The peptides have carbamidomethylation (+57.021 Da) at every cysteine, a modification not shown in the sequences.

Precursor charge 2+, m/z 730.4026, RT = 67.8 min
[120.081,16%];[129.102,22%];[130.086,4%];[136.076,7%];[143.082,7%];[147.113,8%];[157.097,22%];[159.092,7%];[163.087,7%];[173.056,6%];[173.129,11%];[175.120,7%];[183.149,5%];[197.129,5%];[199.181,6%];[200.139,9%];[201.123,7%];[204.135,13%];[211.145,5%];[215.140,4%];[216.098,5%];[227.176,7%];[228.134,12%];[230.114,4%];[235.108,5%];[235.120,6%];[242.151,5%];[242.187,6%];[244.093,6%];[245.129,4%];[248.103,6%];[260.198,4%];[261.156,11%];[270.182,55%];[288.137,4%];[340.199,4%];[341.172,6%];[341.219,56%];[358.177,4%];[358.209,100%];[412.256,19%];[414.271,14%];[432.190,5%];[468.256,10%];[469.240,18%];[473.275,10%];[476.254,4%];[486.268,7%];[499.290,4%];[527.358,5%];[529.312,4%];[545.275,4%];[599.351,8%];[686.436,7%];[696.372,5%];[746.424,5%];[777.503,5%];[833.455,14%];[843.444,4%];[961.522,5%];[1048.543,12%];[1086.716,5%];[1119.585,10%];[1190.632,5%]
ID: [Carbamyl]-LIAASQSFLQPGGK 99%
Molecular formula: C65H106N18O20; Monoisotopic mass: 1458.7831 Da; Intensity explained: 67%; Backbone bonds with an ion: 13 of 13; Species: Homo sapiens; Measured neutral mass: 1458.791 Da; Residues whose order the peaks leave open: none
Ion assignments: 120.081 is F immonium | 129.102 is a1+ | 130.086 is y1-NH3+ | 143.082 is int AA | 147.113 is y1+ | 157.097 is b1+ | 204.135 is y2+ | 216.098 is int SQ | 230.114 is int AAS | 235.108 is int SF | 242.151 is int LQ | 242.187 is a2+ | 261.156 is y3+ | 270.182 is b2+ | 340.199 is y4-H2O+ | 341.219 is b3+ | 358.209 is y4+ | 412.256 is b4+ | 469.240 is y5-NH3+ | 476.254 is int QSFL | 486.268 is y5+ | 499.290 is b5+ | 599.351 is y6+ | 696.372 is b7-H2O+ | 746.424 is y7+ | 833.455 is y8+ | 843.444 is b8-H2O+ | 1048.543 is y10+ | 1119.585 is y11+

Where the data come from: The sample was taken from Homo sapiens. Frag. method: HCD.